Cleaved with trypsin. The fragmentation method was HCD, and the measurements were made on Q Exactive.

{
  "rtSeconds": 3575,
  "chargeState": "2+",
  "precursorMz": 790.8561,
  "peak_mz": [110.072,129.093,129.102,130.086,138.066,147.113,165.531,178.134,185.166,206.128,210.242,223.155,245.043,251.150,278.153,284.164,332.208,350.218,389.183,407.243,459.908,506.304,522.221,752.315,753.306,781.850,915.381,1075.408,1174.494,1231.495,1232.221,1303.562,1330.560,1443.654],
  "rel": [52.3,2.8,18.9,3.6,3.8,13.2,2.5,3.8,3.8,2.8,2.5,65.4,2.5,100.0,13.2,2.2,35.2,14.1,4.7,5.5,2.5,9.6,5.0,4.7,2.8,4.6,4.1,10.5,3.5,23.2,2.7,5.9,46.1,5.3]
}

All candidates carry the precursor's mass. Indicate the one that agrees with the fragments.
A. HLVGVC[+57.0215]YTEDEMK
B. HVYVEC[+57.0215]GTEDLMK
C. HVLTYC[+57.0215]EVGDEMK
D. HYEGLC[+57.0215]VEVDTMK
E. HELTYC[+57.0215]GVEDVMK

A, peptide HLVGVC[+57.0215]YTEDEMK. Count the b and y ions that match: 15 for A, 4 for B, 7 for C, 4 for D and 4 for E.

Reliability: very high, 99%
Interpreted peaks: 110.07 Imm-H; 129.10 y1-H2O; 130.09 y1-NH3; 147.11 y1; 223.16 a2; 251.15 b2; 278.15 y2; 332.21 b3-H2O; 350.22 b3; 389.18 y3-H2O; 407.24 b4; 506.30 b5; 522.22 y4; 752.32 y6; 781.85 p-H2O(2+); 915.38 y7; 1075.41 y8; 1174.49 y9; 1231.50 y10; 1303.56 b11; 1330.56 y11; 1443.65 y12